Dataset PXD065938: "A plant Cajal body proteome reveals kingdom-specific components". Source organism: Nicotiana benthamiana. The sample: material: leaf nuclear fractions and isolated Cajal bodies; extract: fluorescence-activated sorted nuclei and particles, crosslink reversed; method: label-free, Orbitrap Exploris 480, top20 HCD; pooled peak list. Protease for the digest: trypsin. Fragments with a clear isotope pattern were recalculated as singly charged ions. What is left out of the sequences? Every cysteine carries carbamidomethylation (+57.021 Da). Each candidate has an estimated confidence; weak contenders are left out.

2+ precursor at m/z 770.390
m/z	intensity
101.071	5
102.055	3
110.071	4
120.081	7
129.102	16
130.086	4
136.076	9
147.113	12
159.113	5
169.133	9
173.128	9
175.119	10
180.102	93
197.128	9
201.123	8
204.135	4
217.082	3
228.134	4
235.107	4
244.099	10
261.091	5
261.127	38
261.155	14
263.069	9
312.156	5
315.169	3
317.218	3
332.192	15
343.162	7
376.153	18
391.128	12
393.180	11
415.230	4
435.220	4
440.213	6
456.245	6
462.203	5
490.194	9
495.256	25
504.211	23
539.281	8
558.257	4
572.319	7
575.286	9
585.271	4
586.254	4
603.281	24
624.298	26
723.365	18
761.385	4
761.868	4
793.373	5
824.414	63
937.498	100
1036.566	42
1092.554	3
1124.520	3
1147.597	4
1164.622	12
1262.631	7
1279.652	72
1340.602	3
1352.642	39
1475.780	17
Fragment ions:
| m/z | ion |
|---|---|
| 147.113 | y1 |
| 261.155 | y2 |
| 332.192 | y3 |
| 495.256 | y4 |
| 624.298 | y5 |
| 723.365 | y6 |
| 824.414 | y7 |
| 937.498 | y8 |
| 1036.566 | y9 |
| 1164.622 | y10 |
| 1279.652 | y11 |
| 261.127 | b2 |
| 376.153 | b3 |
| 504.211 | b4 |
| 603.281 | b5 |
| 129.102 | y1-H2O |
| 130.086 | y1-NH3 |
| 315.169 | y3-NH3 |
| 1147.597 | y10-NH3 |
| 1262.631 | y11-NH3 |
| 197.128 | b2-CH4SO |
| 312.156 | b3-CH4SO |
| 440.213 | b4-CH4SO |
| 539.281 | b5-CH4SO |
| 585.271 | b5-H2O |
| 586.254 | b5-NH3 |
| 575.286 | a5 |
| 761.385 | prec-H2O^2 |
| 761.868 | prec-NH3^2 |
| 173.128 | internal TV-CO |
| 201.123 | internal TV |
| 228.134 | internal QV |
| 235.107 | internal YA |
| 263.069 | internal M(ox)D |
| 343.162 | internal DQV |
| 391.128 | internal M(ox)DQ |
| 456.245 | internal DQVI |
| 490.194 | internal M(ox)DQV |
| 101.071 | immonium Q |
| 102.055 | immonium E |
| 136.076 | immonium Y |
Suggested sequence: LM(ox)DQVITVEYANK
Reliability: 99%
PTMs: oxidation on M2
Molecular formula: C67H110N16O23S
Matched intensity: 72%
Bond coverage: 11 of 12